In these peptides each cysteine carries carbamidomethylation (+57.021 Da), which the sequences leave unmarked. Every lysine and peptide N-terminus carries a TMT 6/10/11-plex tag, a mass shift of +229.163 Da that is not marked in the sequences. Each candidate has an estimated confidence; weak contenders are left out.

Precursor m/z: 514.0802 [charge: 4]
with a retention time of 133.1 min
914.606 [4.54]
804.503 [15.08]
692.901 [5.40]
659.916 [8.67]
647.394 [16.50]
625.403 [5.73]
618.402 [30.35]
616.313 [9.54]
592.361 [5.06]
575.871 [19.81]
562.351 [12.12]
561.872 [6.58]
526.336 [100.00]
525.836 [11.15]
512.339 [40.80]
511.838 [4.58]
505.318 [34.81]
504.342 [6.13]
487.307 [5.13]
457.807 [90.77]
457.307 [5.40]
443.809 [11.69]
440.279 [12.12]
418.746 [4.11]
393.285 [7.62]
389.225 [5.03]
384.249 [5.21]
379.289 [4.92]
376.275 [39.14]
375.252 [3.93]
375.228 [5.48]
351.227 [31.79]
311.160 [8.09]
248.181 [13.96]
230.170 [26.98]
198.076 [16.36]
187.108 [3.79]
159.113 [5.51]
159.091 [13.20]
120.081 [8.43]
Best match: VKVEHVVSVLEK (0.99)
PTMs: only the fixed ones
Chemical formula: C86[13C]12H168N19[15N]3O24
Mass error: +0.1 ppm
Bond coverage: 8 of 11
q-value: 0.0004
Protein: UDP-glucose:glycoprotein glucosyltransferase 1 (UGGT1, Q9NYU2)
Neutral mass: 2052.292 Da
Residues the ladder does not order: V1-V3, S8-V9
Assignments: {"int(VS-CO)": 159.11, "int(VS)": 187.11, "tag ion": 230.17, "b5+++": 351.23, "y1+": 376.28, "b6+++": 384.25, "b3++": 393.29, "b4++": 457.81, "y2-H2O+": 487.31, "y2+": 505.32, "b5++": 526.34, "b6++": 575.87, "y3+": 618.40, "b7++": 625.40, "b8-H2O++": 659.92, "y5+": 804.50, "b4+": 914.61}

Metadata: The specimen is from Homo sapiens. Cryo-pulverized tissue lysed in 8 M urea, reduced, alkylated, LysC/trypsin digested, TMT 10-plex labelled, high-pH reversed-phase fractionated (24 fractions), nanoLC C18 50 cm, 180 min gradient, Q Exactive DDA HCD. The proteins were cleaved with trypsin. Peptides were fragmented with HCD and the spectra were recorded on Q Exactive.